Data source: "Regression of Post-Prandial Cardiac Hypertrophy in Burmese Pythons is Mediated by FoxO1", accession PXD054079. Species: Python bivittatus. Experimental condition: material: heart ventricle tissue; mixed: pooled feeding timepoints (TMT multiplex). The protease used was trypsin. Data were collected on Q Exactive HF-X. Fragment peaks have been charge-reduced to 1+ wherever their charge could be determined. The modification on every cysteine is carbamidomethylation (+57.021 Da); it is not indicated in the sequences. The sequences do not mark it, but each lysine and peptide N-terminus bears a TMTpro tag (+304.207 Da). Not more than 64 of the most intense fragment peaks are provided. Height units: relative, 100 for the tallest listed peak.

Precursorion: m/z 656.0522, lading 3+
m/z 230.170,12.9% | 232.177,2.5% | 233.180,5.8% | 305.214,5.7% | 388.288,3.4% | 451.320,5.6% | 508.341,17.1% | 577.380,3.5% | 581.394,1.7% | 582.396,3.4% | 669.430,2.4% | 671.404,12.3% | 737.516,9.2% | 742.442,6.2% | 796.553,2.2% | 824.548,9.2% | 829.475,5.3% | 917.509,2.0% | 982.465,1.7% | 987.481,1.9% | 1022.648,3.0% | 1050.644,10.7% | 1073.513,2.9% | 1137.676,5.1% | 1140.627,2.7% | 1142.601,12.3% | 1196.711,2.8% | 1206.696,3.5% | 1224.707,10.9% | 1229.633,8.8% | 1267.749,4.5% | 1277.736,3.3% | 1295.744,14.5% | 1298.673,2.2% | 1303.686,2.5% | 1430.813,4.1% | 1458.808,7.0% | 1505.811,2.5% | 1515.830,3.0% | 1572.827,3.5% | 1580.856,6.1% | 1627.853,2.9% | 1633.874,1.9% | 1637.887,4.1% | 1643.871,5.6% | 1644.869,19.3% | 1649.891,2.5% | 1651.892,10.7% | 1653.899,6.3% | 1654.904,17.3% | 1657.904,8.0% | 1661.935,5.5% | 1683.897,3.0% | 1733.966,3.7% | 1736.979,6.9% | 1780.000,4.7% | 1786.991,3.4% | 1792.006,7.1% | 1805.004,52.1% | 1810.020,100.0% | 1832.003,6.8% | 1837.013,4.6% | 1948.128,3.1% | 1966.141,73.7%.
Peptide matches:
  KSPESSAYGK | 99%
Formula: C69[13C]21H147N15[15N]6O26; Monoisotopic mass: 1965.1353 Da; Bonds covered: 8 of 9; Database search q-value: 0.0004; Protein: Pleckstrin homology domain-containing family A member 7 isoform X1 (PLEKHA7, A0A9F5N3U3); Species: Python bivittatus; Observed mass: 1965.135 Da
Assigned peaks:
451.32  y1
508.34  y2
671.40  y3
742.44  y4
829.48  y5
1142.60  y8
1229.63  y9
737.52  b1
824.55  b2
1050.64  b4
1137.68  b5
1224.71  b6
1295.74  b7
1458.81  b8
1515.83  b9
1206.70  b6-H2O
1277.74  b7-H2O
796.55  a2
1022.65  a4
1196.71  a6
1267.75  a7
1430.81  a8
1966.14  p
305.21  whole tag